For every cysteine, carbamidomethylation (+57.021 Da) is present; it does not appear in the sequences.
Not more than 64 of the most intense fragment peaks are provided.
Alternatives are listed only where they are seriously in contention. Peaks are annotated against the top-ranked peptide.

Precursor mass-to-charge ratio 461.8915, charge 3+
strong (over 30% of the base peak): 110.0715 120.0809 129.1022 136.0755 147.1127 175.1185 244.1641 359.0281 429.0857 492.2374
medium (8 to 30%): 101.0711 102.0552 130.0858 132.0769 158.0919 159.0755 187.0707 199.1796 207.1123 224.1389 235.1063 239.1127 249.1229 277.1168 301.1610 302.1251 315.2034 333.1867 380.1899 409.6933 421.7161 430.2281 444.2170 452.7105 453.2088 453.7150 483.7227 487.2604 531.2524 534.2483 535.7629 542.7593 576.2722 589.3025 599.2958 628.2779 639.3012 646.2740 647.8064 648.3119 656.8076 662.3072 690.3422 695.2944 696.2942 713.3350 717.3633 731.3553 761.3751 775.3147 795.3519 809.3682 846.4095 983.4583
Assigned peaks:
ion	m/z
immonium Q	101.07
immonium E	102.06
immonium H	110.07
y1-NH3	158.09
a2	159.08
y1	175.12
b2	187.07
y3	333.19
y4-NH3	444.22
b8-H2O^2+	453.21
y8-NH3^2+	483.72
y8^2+	492.24
y9-NH3^2+	534.25
y9^2+	542.76
y5	589.30
y10^2+	599.30
y11-H2O^2+	647.81
y11-NH3^2+	648.31
y11^2+	656.81
y6	717.36
b7	795.35
y7	846.41
y8	983.46
Suggested sequence: AS(fo)LTHEQQQSAR [about even, 60%] / (fo)-ASLTHEQQQSAR [less likely, 30%]
Protein: MICOS complex subunit Mic25 (Chchd6, Q91VN4)
Protein positions: 163-174
Taxon: Mus musculus

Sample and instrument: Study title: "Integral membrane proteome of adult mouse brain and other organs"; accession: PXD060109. Material from Mus musculus was analysed. Label-free quantitative proteomics of integral membrane fractions from brain and other organs of adult wild-type mice, used to compare the abundance of calcium transport systems (PMCA, NCX, SERCA) across tissues. There is one run per tissue. Sample details: genotype: wild type; material: forebrain; extract: integral membrane fraction (carbonate-extracted); time: adult. Peptides were generated by digestion with trypsin.